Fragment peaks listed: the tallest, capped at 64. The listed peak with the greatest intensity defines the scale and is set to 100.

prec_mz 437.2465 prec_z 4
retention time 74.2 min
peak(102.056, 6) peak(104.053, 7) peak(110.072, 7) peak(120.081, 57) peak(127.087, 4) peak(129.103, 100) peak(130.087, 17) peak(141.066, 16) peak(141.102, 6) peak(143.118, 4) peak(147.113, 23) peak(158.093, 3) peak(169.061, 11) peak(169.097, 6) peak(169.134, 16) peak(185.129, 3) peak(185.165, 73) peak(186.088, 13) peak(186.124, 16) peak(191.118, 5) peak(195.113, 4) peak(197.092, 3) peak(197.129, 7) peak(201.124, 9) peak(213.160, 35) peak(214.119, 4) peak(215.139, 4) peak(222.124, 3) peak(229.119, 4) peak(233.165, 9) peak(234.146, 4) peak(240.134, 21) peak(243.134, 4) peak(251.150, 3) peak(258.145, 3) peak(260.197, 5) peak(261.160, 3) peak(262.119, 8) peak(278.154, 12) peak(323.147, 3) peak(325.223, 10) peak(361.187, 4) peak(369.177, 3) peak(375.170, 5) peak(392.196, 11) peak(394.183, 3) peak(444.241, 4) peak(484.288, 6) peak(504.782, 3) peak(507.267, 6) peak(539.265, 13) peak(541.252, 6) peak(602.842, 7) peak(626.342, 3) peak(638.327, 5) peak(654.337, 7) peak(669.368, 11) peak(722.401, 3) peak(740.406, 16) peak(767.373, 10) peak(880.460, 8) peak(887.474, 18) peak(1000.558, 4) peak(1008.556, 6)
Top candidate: ANVEKPVKLEVFNMK (prob. 0.99)
Modified residues: none
Elemental formula: C79H132N20O22S
Matched intensity: 47%
Bond coverage: 10 of 14
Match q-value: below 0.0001
From protein: Golgi reassembly-stacking protein 1 (Gorasp1, Q91X51)
Organism: Mus musculus
Precursor neutral mass: 1744.957 Da
Fragment ions: y1-H2O (129.10) | Imm-F (120.08) | y1 (147.11) | y1-NH3 (130.09) | b2 (186.09) | y4 (539.27) | y2 (278.15) | y3 (392.20) | b2-NH3 (169.06) | internal KPV (325.22) | y6 (767.37) | y7 (880.46) | Imm-M (104.05) | y10++ (602.84) | Imm-E (102.06) | y8 (1008.56) | y3-NH3 (375.17) | y5 (638.33) | internal VFN (361.19) | y8++ (504.78) | a2 (158.09) | y12-H2O++ (722.40)

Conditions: organism=Mus musculus. Epithelial cells were lysed in boiling SDS buffer, digested with LysC by FASP and fractionated by SAX into pH fractions. Mucus samples were prepared by FASP with guanidinium chloride. Analysis was by nanoLC-MS/MS on a Q Exactive. Recorded for this sample: fraction: SAX fraction pH 11. Fragmentation mode: HCD.